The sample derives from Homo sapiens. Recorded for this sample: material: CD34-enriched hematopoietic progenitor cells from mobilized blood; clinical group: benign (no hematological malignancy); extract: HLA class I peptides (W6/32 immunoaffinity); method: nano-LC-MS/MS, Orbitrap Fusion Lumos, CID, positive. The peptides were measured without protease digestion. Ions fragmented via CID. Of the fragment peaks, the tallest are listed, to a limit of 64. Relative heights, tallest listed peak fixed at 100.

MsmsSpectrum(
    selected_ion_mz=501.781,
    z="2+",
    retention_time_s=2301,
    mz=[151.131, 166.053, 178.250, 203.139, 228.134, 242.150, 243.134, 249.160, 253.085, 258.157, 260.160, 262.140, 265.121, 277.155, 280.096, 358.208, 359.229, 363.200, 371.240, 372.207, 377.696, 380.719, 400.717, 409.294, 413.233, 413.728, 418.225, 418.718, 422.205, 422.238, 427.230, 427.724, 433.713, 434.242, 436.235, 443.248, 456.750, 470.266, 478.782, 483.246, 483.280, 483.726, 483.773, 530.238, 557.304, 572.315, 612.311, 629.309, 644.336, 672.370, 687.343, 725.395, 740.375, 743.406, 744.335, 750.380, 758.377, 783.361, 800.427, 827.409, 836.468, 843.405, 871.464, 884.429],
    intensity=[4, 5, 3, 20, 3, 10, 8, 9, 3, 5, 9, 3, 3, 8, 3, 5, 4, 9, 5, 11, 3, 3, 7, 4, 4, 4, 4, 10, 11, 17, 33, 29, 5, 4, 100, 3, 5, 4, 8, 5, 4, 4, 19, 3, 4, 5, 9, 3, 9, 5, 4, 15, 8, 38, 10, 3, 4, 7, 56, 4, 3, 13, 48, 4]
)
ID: TRIEGSVQL [confident]
Theoretical neutral mass: 1001.5506 Da
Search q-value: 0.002
Protein: Zinc finger protein 446 (ZNF446, Q9NWS9)
Taxon: Homo sapiens
Observed mass: 1001.547 Da
Peak labels:
228.134: int. VQ
242.150: y2-H2O
243.134: y2-NH3
258.157: b2
260.160: y2
359.229: y3
363.200: b7-H2O++
371.240: b3
372.207: b7++
427.230: b8-H2O++
427.724: b8-NH3++
436.235: b8++
557.304: b5
644.336: b6
725.395: b7-H2O
743.406: b7
871.464: b8